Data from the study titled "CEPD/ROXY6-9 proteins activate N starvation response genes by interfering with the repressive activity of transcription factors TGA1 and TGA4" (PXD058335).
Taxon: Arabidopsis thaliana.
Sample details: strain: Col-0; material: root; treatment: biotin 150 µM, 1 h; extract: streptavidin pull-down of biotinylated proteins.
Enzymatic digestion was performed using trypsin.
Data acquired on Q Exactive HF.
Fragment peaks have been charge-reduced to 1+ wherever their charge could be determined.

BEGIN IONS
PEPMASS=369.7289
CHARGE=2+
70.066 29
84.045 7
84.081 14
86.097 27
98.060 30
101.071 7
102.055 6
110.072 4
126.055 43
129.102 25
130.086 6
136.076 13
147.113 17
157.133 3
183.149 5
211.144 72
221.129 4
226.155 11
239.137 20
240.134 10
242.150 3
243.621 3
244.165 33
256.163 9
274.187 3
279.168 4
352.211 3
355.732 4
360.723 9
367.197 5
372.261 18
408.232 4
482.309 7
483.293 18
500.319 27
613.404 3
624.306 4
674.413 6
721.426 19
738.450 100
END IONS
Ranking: no reliable match
Precursor neutral mass: 737.443 Da